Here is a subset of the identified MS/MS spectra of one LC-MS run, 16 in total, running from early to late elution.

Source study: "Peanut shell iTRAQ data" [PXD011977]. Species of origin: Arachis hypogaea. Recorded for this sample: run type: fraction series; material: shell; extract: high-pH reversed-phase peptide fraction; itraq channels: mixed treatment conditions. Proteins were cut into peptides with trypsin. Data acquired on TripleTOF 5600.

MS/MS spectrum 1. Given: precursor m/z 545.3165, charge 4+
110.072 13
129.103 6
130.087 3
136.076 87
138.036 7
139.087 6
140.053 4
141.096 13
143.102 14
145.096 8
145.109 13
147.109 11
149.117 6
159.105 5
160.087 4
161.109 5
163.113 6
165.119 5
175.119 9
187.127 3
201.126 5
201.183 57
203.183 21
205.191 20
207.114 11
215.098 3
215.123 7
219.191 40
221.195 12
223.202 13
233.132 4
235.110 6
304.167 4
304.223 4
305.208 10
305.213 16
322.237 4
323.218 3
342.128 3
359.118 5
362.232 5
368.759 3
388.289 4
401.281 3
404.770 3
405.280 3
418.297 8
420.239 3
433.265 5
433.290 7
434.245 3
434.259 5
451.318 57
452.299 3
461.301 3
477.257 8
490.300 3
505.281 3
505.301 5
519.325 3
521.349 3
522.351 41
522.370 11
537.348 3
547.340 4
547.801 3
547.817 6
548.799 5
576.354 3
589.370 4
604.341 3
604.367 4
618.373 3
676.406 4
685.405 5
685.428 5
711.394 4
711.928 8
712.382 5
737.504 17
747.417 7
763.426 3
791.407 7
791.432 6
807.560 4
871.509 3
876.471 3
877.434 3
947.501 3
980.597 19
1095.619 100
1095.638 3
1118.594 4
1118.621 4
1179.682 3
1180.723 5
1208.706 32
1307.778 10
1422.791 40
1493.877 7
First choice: (+304.21)-K(+304.21)AGDDLVDAYAK(+304.21)
Certainty: 99%
Runners-up: none close
Labelled peaks: 451.318 y1+; 522.351 y2+; 685.428 y3+; 737.504 b1+; 433.290 b3++; 980.597 b4+; 1095.619 b5+; 1208.706 b6+; 1307.778 b7+; 1422.791 b8+; 747.417 b9++; 477.257 y6-NH3++; 712.382 y11-H2O++; 359.118 AGDD internal; 136.076 imm(Y); 305.213 tag ion

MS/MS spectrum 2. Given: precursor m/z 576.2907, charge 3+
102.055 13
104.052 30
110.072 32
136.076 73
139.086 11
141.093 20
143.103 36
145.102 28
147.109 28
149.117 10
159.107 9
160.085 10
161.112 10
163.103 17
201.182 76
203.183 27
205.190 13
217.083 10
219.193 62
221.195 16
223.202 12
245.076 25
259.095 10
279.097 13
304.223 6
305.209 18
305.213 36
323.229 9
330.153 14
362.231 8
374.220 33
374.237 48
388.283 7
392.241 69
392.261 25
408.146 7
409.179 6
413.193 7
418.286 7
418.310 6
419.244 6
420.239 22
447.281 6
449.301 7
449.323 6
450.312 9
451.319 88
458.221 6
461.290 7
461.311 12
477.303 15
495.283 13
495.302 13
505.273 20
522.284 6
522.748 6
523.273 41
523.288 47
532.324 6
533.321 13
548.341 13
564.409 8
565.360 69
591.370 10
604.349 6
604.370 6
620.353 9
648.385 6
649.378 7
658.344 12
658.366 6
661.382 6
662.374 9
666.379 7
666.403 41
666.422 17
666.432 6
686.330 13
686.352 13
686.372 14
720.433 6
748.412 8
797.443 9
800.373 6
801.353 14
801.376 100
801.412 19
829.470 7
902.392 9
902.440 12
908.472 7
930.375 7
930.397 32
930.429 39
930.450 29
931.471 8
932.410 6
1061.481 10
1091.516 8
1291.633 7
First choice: (+304.21)-SMYDEMTNK(+304.21)
Certainty: 99%
Runners-up: none close
Labelled peaks: 451.319 y1+; 565.360 y2+; 666.403 y3+; 797.443 y4+; 392.241 b1+; 523.288 b2+; 686.352 b3+; 801.376 b4+; 930.429 b5+; 548.341 y2-NH3+; 649.378 y3-NH3+; 908.472 y5-H2O+; 505.273 b2-H2O+; 495.283 a2+; 658.344 a3+; 102.055 imm(E); 104.052 imm(M); 136.076 imm(Y); 305.213 tag ion

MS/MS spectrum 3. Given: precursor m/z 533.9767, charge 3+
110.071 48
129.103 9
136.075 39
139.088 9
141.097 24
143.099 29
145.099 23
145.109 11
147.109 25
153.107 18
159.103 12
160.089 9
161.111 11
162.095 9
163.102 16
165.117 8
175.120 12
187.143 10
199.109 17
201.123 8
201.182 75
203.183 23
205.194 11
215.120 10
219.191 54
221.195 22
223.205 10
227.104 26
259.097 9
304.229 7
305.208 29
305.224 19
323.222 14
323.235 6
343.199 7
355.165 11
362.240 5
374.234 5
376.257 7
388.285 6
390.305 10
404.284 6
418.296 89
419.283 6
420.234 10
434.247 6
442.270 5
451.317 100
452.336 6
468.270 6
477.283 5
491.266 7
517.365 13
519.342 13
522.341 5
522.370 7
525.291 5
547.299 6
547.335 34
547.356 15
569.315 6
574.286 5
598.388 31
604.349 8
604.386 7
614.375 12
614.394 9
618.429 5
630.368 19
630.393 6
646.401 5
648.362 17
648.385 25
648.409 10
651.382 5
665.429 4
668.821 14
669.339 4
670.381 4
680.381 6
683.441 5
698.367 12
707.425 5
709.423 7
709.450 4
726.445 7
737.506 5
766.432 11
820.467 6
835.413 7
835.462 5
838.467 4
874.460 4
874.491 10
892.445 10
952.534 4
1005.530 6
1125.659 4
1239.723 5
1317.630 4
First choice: (+304.21)-IETPEQFK(+304.21)
Certainty: 99%
Runners-up: none close
Labelled peaks: 451.317 y1+; 598.388 y2+; 726.445 y3+; 952.534 y5+; 418.296 b1+; 547.335 b2+; 648.385 b3+; 874.491 b5+; 709.423 y3-NH3+; 838.467 y4-NH3+; 468.270 y5-NH3++; 630.368 b3-H2O+; 390.305 a1+; 519.342 a2+

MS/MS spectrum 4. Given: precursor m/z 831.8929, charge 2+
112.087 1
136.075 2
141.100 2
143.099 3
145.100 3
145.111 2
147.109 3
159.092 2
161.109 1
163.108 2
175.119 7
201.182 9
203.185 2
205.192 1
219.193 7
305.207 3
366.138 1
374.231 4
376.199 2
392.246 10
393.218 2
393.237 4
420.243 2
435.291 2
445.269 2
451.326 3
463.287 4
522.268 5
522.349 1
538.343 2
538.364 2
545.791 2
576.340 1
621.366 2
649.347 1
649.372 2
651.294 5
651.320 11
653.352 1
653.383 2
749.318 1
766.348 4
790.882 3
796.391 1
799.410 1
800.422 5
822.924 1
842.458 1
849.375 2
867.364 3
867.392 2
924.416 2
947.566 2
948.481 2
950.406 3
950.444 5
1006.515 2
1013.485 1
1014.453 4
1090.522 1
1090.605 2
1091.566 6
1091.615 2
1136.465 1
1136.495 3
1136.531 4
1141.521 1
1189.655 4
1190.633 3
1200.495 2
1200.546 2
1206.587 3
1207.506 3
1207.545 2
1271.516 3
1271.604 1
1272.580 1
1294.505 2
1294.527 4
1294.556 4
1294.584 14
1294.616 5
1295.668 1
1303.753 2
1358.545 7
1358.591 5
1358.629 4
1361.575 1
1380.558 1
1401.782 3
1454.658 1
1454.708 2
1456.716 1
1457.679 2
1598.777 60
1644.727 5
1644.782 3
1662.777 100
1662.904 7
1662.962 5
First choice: (+304.21)-SAWM(+15.99)TDEEFAR
Certainty: 90%
Runners-up: none close
Labelled peaks: 175.119 y1+; 393.218 y3+; 522.268 y4+; 651.320 y5+; 766.348 y6+; 867.392 y7+; 1200.495 y9+; 1271.516 y10+; 392.246 b1+; 463.287 b2+; 649.372 b3+; 796.391 b4+; 1141.521 b7+; 376.199 y3-NH3+; 749.318 y6-NH3+; 849.375 y7-H2O+; 1207.545 y10-CH4SO+; 445.269 b2-H2O+; 948.481 b6-CH4SO+; 435.291 a2+; 621.366 a3+; 1662.777 precursor+; 112.087 imm(R-NH3); 159.092 imm(W)

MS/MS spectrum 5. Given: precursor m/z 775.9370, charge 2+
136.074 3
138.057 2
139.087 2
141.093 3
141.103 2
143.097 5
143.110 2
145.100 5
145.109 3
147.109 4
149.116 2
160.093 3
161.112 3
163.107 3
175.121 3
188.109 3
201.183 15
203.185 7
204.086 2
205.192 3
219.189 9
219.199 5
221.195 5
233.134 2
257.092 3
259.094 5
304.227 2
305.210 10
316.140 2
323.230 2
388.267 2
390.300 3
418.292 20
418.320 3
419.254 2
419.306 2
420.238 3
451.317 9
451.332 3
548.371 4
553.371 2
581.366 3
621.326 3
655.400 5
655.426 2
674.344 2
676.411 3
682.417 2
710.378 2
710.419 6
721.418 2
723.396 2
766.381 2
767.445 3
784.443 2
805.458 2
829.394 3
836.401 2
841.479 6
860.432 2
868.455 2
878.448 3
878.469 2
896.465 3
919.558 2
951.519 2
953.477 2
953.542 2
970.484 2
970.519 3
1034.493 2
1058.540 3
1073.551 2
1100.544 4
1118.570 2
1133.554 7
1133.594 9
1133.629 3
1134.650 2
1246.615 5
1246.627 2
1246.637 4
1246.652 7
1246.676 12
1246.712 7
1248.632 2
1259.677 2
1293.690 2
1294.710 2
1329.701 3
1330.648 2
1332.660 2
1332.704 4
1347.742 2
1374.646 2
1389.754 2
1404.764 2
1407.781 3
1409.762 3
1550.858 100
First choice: (+304.21)-IYEGEGFK(+304.21)
Certainty: 99%
Runners-up: none close
Labelled peaks: 451.317 y1+; 655.400 y3+; 784.443 y4+; 841.479 y5+; 970.519 y6+; 1133.594 y7+; 418.292 b1+; 581.366 b2+; 896.465 b5+; 953.477 b6+; 1100.544 b7+; 878.448 b5-H2O+; 390.300 a1+; 553.371 a2+; 682.417 a3+; 1550.858 precursor+; 136.074 imm(Y); 305.210 tag ion

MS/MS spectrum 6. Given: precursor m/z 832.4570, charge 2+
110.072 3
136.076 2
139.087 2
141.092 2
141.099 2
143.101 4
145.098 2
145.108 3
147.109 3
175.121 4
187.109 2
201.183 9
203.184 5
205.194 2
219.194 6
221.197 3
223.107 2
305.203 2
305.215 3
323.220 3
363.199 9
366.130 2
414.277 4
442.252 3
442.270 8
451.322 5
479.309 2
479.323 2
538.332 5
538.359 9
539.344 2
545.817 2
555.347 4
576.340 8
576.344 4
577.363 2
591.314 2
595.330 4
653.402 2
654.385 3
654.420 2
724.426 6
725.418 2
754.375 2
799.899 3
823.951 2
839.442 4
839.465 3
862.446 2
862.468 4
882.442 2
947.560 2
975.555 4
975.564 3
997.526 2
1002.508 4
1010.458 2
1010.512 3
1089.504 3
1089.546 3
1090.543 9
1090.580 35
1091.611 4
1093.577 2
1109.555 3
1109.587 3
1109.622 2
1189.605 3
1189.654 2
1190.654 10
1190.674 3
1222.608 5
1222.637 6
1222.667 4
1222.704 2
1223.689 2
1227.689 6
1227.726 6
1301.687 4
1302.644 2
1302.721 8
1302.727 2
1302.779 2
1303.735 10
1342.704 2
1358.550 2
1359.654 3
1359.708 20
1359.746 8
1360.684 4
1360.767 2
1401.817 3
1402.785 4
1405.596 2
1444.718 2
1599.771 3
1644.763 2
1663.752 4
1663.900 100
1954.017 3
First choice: (+304.21)-HLVQQYLDSTR
Certainty: 90%
Runners-up: none close
Labelled peaks: 175.121 y1+; 363.199 y3+; 591.314 y5+; 754.375 y6+; 882.442 y7+; 1109.555 y9+; 1222.637 y10+; 442.270 b1+; 555.347 b2+; 654.420 b3+; 414.277 a1+; 823.951 precursor-NH3++; 1663.900 precursor+; 110.072 imm(H); 136.076 imm(Y); 305.215 tag ion

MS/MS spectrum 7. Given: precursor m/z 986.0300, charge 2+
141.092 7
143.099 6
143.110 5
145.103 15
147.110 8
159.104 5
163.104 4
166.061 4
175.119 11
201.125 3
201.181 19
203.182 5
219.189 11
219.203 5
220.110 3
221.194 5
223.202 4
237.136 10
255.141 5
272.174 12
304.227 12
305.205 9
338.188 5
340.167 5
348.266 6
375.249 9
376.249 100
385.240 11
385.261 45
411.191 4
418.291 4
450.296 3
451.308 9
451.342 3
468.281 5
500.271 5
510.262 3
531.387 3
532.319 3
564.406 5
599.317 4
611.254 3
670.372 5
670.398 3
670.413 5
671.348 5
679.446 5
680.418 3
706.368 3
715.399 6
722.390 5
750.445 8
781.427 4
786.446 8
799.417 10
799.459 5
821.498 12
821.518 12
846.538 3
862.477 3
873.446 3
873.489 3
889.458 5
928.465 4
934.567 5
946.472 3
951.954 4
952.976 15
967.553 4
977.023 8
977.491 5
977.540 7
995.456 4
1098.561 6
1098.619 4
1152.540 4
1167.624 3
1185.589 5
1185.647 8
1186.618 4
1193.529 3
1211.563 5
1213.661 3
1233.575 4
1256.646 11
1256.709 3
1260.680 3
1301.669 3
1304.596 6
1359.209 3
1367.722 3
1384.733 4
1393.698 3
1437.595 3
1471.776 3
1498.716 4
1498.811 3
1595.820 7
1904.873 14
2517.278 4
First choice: (+304.21)-APNQASLGEEGIDLPR
Certainty: 99%
Runners-up: none close
Labelled peaks: 175.119 y1+; 272.174 y2+; 385.261 y3+; 670.398 y6+; 799.417 y7+; 928.465 y8+; 1098.561 y10+; 1185.589 y11+; 1256.646 y12+; 1384.733 y13+; 1595.820 y15+; 376.249 b1+; 715.399 b4+; 786.446 b5+; 873.489 b6+; 1301.669 b10+; 1471.776 b12+; 255.141 y2-NH3+; 781.427 y7-H2O+; 1167.624 y11-H2O+; 977.023 precursor-H2O++

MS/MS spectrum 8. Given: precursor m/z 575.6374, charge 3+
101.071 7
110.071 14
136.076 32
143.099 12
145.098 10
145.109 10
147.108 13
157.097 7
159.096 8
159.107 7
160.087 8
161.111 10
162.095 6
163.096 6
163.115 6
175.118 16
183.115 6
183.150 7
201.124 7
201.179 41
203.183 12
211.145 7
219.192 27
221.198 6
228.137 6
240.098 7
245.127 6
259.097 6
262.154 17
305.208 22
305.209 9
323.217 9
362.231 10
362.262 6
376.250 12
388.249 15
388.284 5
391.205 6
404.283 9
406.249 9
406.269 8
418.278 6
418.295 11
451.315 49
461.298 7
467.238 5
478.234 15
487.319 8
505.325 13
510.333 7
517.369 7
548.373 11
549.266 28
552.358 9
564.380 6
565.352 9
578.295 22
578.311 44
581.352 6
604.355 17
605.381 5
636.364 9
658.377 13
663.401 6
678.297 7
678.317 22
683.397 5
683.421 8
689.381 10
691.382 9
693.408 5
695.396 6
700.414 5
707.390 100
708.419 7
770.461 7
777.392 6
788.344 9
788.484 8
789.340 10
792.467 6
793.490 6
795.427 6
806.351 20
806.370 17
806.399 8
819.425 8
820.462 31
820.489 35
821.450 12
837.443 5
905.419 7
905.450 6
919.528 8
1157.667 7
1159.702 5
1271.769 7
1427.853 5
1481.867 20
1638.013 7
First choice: (+304.21)-TVSDIVQEASESR
Certainty: 99%
Runners-up: none close
Labelled peaks: 175.118 y1+; 262.154 y2+; 478.234 y4+; 549.266 y5+; 678.297 y6+; 806.370 y7+; 905.419 y8+; 505.325 b2+; 707.390 b4+; 820.462 b5+; 919.528 b6+; 245.127 y2-NH3+; 788.344 y7-H2O+; 789.340 y7-NH3+; 487.319 b2-H2O+; 689.381 b4-H2O+; 101.071 imm(Q)

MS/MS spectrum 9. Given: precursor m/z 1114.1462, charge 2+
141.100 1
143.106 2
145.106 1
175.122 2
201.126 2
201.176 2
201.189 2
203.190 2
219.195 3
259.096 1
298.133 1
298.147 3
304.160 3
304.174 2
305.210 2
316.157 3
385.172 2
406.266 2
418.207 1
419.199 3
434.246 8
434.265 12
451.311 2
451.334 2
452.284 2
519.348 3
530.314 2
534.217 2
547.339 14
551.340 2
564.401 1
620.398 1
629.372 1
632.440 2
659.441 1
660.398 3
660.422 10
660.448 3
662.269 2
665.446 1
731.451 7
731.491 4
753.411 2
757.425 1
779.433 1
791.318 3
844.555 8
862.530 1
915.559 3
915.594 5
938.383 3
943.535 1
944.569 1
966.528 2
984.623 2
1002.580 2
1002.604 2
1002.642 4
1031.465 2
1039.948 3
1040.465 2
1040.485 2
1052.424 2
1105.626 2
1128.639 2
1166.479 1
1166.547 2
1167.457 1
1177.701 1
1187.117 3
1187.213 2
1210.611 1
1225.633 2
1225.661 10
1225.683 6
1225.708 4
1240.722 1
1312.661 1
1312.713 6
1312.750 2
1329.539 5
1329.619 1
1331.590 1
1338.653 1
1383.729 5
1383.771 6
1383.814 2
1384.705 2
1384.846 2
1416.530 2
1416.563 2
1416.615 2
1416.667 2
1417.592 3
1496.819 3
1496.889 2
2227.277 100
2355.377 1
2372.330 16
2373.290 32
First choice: (+304.21)-ELIAIASPGQVSQVQLNR
Certainty: 99%
Runners-up: none close
Labelled peaks: 530.314 y4+; 629.372 y5+; 757.425 y6+; 943.535 y8+; 1225.661 y11+; 1312.713 y12+; 1383.729 y13+; 1496.819 y14+; 547.339 b2+; 660.422 b3+; 731.451 b4+; 844.555 b5+; 915.594 b6+; 1002.604 b7+; 1383.814 b11+; 406.266 a1+; 519.348 a2+; 632.440 a3+; 1105.626 precursor-NH3++; 2227.277 precursor+; 305.210 tag ion

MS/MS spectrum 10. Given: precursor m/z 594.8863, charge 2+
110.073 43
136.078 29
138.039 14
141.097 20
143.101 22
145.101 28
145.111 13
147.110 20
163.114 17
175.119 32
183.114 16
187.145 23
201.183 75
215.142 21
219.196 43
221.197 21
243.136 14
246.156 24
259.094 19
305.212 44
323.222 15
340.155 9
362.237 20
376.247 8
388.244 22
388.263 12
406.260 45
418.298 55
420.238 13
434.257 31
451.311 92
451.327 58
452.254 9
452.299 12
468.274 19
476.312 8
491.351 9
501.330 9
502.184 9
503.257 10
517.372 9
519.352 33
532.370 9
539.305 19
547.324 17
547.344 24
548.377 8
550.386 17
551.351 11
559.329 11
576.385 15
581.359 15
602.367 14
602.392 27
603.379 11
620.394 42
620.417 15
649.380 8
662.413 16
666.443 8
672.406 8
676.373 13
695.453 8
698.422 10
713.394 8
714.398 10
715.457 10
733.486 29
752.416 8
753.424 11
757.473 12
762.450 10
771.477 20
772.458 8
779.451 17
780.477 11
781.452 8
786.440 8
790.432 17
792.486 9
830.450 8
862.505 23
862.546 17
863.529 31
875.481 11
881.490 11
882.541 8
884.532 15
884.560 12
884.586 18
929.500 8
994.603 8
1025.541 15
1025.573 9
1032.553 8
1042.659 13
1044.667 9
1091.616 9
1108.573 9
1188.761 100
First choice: (+304.21)-IVLELAAR
Certainty: 90%
Runners-up: none close
Labelled peaks: 175.119 y1+; 246.156 y2+; 672.406 y6+; 771.477 y7+; 418.298 b1+; 517.372 b2+; 1188.761 precursor+; 305.212 tag ion

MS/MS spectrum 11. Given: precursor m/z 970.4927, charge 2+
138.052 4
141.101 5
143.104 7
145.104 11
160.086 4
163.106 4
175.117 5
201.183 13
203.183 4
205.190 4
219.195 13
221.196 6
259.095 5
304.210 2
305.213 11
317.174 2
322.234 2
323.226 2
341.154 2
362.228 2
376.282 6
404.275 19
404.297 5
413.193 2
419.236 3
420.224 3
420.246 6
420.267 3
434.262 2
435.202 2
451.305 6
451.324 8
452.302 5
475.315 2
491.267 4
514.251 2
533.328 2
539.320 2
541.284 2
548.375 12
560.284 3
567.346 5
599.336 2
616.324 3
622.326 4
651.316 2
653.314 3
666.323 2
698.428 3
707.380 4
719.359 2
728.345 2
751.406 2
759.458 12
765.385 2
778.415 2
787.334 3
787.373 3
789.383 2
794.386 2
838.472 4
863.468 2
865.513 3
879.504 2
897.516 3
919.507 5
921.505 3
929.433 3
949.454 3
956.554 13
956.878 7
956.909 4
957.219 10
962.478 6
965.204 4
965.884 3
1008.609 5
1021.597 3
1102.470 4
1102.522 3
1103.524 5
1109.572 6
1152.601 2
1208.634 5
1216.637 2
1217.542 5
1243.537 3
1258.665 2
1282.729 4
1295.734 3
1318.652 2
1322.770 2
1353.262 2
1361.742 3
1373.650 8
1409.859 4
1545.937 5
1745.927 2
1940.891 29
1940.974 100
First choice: (+304.21)-VYGVDYFNQNFNR
Certainty: 90%
Runners-up: none close
Labelled peaks: 175.117 y1+; 1102.522 y8+; 1217.542 y9+; 1373.650 y11+; 404.275 b1+; 567.346 b2+; 838.472 b5+; 376.282 a1+; 305.213 tag ion

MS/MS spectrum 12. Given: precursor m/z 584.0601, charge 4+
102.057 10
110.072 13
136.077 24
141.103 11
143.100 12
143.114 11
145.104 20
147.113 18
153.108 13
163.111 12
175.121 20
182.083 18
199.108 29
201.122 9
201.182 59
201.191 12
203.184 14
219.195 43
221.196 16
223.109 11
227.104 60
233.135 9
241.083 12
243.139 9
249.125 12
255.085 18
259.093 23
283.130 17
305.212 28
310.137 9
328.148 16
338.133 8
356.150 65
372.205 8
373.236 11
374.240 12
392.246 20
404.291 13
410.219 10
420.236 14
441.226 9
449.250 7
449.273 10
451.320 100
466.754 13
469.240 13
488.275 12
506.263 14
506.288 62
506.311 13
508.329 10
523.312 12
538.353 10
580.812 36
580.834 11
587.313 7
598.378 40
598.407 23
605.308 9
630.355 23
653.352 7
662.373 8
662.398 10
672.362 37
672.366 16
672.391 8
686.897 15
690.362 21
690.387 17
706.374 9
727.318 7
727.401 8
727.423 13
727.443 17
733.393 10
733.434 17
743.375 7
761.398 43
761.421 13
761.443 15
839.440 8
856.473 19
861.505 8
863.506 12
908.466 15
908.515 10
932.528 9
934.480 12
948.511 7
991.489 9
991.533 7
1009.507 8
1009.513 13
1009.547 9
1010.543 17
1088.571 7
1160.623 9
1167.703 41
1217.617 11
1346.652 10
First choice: (+304.21)-SGGPSAFTPEEIEEFK(+304.21)
Certainty: 99%
Runners-up: none close
Labelled peaks: 451.320 y1+; 598.378 y2+; 727.423 y3+; 856.473 y4+; 392.246 b1+; 449.273 b2+; 506.288 b3+; 690.362 b5+; 761.421 b6+; 908.466 b7+; 1009.513 b8+; 839.440 y4-NH3+; 605.308 y7-H2O++; 934.480 y14-NH3++; 488.275 b3-H2O+; 672.362 b5-H2O+; 991.533 b8-H2O+; 1088.571 b9-H2O+; 1217.617 b10-H2O+; 1346.652 b11-H2O+; 662.373 a5+; 328.148 TPE internal; 727.318 PEEIEE internal; 305.212 tag ion

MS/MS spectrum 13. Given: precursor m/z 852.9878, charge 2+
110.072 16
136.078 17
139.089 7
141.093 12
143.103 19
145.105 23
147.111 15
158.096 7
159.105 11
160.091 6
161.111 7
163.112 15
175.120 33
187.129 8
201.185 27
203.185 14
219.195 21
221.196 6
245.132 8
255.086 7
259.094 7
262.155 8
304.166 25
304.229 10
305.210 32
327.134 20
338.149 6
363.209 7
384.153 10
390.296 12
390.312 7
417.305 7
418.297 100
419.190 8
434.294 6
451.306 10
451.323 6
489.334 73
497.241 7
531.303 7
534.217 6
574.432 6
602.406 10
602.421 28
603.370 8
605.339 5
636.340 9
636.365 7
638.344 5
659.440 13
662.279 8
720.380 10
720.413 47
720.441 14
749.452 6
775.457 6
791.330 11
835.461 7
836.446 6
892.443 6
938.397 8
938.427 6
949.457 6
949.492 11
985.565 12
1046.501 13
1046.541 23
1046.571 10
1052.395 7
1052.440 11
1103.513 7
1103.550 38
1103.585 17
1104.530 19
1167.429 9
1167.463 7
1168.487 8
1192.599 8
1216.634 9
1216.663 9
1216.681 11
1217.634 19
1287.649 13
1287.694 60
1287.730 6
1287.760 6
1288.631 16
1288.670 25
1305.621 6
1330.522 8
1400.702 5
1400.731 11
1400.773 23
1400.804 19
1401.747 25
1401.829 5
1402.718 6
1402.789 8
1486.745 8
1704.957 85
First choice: (+304.21)-IALGPGGDLMLTSR
Certainty: 99%
Runners-up: none close
Labelled peaks: 175.120 y1+; 262.155 y2+; 720.413 y6+; 892.443 y8+; 949.492 y9+; 1046.541 y10+; 1103.550 y11+; 1216.634 y12+; 1287.694 y13+; 418.297 b1+; 489.334 b2+; 602.421 b3+; 659.440 b4+; 985.565 b8+; 158.096 y1-NH3+; 390.296 a1+; 574.432 a3+; 327.134 PGGD internal

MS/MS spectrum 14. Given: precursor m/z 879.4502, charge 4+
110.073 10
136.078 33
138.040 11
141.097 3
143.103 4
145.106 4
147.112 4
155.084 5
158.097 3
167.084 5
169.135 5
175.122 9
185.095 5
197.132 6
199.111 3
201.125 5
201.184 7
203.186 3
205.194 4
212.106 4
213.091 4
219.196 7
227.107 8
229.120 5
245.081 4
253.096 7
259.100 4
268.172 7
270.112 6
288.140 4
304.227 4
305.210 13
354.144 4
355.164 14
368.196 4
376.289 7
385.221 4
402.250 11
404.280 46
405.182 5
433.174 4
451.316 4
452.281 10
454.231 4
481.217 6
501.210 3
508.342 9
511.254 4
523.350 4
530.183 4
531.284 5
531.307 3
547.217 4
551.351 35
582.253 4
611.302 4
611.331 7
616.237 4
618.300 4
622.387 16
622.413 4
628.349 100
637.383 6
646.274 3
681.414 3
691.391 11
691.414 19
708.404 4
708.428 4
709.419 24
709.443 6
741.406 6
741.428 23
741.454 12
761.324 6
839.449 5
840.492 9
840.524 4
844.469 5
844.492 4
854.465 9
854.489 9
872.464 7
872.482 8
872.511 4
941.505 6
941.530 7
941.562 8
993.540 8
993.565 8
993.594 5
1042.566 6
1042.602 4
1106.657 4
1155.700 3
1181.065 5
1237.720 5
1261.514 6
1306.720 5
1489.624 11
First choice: (+304.21)-VFASYPNGYNVDFTHDIDLTTVLPEQVR
Certainty: 90%
Runners-up: none close
Labelled peaks: 175.122 y1+; 402.250 y3+; 531.284 y4+; 628.349 y5+; 741.428 y6+; 840.492 y7+; 941.530 y8+; 1042.602 y9+; 404.280 b1+; 551.351 b2+; 622.387 b3+; 709.419 b4+; 872.482 b5+; 385.221 y3-NH3+; 741.406 y13-NH3++; 691.414 b4-H2O+; 854.465 b5-H2O+; 376.289 a1+; 523.350 a2+; 844.492 a5+; 201.125 TV internal; 229.120 DI internal; 354.144 THD internal; 355.164 PEQ internal; 454.231 PEQV internal; 501.210 DFTH internal; 110.073 imm(H); 136.078 imm(Y); 305.210 tag ion

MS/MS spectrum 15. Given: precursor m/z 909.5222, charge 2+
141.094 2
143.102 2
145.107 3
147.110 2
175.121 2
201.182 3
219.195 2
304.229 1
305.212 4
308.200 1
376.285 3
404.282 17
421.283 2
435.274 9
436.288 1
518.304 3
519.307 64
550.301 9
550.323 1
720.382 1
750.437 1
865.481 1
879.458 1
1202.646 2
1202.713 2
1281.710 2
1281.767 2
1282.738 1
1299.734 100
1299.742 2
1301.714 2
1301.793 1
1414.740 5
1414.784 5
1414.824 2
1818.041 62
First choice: (+304.21)-VDPPILTLDDLFR
Certainty: 99%
Runners-up: none close
Labelled peaks: 175.121 y1+; 435.274 y3+; 550.301 y4+; 879.458 y7+; 1299.734 y11+; 1414.740 y12+; 404.282 b1+; 519.307 b2+; 1281.710 y11-H2O+; 376.285 a1+; 1818.041 precursor+; 308.200 PPI internal; 421.283 PPIL internal; 305.212 tag ion

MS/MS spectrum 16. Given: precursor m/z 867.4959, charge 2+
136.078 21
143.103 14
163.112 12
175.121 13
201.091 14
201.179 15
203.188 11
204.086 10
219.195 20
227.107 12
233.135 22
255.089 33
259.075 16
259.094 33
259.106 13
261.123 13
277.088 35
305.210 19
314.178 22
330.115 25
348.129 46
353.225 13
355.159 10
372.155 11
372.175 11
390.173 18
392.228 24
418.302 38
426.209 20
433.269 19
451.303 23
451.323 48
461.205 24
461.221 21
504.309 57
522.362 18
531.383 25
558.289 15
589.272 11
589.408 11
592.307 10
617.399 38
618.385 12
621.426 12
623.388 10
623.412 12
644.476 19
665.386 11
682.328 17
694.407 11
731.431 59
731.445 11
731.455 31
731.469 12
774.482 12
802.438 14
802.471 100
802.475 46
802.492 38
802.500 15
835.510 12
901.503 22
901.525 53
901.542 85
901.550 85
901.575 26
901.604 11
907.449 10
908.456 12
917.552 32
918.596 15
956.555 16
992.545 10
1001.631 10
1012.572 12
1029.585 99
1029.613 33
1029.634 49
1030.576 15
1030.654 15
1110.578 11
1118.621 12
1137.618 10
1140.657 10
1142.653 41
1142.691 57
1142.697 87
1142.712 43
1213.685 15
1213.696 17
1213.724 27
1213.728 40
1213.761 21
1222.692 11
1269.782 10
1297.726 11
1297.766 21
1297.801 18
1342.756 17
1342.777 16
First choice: (+304.21)-GAALNAVQIAEM(+15.99)LL
Certainty: 99%
Runners-up: none close
Labelled peaks: 392.228 y3+; 592.307 y5+; 433.269 b2+; 504.309 b3+; 617.399 b4+; 731.431 b5+; 802.471 b6+; 901.542 b7+; 1029.613 b8+; 1142.691 b9+; 1213.724 b10+; 1342.756 b11+; 1012.572 b8-NH3+; 774.482 a6+; 390.173 EM(+15.99)L internal; 461.205 IAEM(+15.99) internal